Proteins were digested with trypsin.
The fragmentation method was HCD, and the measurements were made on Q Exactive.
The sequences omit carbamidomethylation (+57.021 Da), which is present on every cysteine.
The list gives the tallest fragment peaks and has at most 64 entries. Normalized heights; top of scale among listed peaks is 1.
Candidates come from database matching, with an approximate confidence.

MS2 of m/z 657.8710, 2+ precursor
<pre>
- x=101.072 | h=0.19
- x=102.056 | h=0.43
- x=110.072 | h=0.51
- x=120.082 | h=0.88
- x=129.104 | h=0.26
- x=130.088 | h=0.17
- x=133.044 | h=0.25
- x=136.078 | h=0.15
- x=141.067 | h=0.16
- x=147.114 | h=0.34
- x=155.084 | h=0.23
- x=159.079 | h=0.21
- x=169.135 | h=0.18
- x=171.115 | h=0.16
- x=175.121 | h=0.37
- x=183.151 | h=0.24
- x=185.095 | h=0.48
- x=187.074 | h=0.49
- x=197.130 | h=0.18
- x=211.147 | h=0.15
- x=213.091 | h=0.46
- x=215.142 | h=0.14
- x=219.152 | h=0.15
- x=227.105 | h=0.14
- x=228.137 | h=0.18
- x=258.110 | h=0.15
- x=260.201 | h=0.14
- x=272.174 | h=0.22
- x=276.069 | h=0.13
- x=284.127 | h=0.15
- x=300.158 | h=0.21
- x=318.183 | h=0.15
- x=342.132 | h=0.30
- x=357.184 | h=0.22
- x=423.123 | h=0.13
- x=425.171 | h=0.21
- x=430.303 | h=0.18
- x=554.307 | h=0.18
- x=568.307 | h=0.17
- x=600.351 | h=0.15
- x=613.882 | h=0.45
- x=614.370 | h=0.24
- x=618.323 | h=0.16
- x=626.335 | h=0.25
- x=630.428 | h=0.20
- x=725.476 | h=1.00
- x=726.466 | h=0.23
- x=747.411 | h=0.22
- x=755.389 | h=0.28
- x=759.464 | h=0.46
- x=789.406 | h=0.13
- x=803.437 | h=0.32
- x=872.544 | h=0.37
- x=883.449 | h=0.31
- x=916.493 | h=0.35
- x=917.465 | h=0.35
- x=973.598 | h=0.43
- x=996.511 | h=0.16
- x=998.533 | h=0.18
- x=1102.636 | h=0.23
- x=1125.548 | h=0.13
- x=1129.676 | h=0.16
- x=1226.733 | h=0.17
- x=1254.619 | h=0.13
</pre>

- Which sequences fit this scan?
  DPETLESLGLIK
Reliability: confident

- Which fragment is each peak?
    102.056 imm. E
  129.104 y1-H2O
  130.088 y1-NH3
  147.114 y1
  185.095 a2
  213.091 b2
  260.201 y2
  342.132 b3
  425.171 b4-H2O
  430.303 y4
  600.351 y11^2+
  630.428 y6
  759.464 y7
  872.544 y8
  973.598 y9
  1102.636 y10